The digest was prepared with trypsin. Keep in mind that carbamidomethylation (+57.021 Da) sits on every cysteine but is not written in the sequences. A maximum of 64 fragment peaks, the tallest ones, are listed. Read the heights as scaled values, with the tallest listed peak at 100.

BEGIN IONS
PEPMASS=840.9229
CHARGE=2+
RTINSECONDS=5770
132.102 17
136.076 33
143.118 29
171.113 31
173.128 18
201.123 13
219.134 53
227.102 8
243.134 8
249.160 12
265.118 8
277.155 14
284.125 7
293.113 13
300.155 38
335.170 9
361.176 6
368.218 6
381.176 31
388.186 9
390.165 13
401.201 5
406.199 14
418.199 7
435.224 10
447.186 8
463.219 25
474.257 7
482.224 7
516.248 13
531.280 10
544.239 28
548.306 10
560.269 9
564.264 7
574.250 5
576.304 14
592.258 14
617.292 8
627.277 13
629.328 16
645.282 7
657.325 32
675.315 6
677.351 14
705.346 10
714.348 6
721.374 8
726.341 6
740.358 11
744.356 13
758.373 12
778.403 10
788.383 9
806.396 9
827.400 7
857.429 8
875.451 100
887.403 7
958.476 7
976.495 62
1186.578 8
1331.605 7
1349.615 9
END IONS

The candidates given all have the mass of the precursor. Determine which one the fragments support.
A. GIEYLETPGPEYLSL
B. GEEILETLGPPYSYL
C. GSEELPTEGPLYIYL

The answer is GIEYLETPGPEYLSL, option A. Matched b and y ions stand at 13 for A, 1 for B and 1 for C.

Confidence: confident
Identified fragments:
132.102,y1
136.076,immonium Y
143.118,a2
171.113,b2
201.123,y2-H2O
219.134,y2
227.102,PE internal
243.134,IE internal
249.160,YL-CO internal
265.118,EY-CO internal
277.155,YL internal
284.125,GPE internal
293.113,EY internal
300.155,b3
381.176,PGPE internal
388.186,IEY-H2O internal
390.165,PEY internal
406.199,IEY internal
435.224,a4
447.186,GPEY internal
463.219,b4
544.239,PGPEY internal
548.306,a5
576.304,b5
657.325,PGPEYL internal
677.351,a6
705.346,b6
721.374,y6
778.403,y7
788.383,b7-H2O
806.396,b7
875.451,y8
976.495,y9
1331.605,b12-H2O
1349.615,b12